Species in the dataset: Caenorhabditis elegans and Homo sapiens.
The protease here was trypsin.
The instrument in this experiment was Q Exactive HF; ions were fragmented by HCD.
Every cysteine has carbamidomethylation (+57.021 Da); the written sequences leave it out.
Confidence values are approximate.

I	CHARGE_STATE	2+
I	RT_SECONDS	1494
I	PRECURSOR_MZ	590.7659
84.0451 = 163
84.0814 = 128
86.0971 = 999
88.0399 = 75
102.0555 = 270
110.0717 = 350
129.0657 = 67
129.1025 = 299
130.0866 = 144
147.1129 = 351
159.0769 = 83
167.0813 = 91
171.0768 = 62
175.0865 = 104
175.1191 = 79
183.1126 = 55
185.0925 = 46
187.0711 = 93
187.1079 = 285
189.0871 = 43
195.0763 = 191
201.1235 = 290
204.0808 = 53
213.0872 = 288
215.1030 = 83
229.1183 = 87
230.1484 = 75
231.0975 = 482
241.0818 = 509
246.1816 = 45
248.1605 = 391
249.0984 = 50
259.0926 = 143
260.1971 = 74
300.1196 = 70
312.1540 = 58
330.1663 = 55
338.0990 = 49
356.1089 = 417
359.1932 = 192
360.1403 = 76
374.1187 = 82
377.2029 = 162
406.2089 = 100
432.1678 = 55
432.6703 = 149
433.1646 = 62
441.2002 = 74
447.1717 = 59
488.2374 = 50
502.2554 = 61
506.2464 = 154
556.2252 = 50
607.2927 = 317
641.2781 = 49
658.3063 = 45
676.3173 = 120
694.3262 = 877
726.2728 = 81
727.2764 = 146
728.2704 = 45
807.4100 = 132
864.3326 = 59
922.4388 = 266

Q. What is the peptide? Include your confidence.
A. EEDLSTEETK, probability 0.99

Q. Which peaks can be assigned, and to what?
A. 147.11 is y1, 248.16 is y2, 377.20 is y3, 506.25 is y4, 607.29 is y5, 694.33 is y6, 807.41 is y7, 922.44 is y8, 259.09 is b2, 374.12 is b3, 129.10 is y1-H2O, 130.09 is y1-NH3, 230.15 is y2-H2O, 359.19 is y3-H2O, 488.24 is y4-H2O, 676.32 is y6-H2O, 241.08 is b2-H2O, 356.11 is b3-H2O, 556.23 is b5-H2O, 102.06 is a1, 231.10 is a2, 171.08 is int. ST-H2O, 183.11 is int. LS-H2O, 189.09 is int. ST, 201.12 is int. LS, 229.12 is int. DL, 360.14 is int. TEE, 447.17 is int. STEE, 84.05 is imm. E-H2O, 84.08 is imm. K-NH3, 86.10 is imm. L/I, 88.04 is imm. D